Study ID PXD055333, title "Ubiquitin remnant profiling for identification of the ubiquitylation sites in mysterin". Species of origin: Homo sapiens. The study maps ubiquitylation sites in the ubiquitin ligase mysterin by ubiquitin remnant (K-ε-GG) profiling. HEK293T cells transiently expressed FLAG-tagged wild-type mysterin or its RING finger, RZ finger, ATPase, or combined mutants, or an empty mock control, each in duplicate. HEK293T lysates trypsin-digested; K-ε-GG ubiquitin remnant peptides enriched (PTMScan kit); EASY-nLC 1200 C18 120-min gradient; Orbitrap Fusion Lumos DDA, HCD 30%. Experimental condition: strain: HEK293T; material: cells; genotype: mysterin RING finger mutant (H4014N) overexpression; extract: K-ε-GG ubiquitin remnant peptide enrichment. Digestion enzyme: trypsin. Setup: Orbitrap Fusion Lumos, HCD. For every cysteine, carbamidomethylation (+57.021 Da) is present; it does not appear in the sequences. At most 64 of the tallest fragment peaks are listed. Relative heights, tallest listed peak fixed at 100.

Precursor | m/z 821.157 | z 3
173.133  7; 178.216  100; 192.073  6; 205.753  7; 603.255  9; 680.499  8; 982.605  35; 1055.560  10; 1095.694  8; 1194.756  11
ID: QALNLPDVFGLVVLPLELK(gg)LR
Match probability: 60%
Competing matches: anything else 40%
Precursor neutral mass: 2460.449 Da
Fragment matches:
982.605 y(7)
1055.560 b(10)
1095.694 y(8)
1194.756 y(9)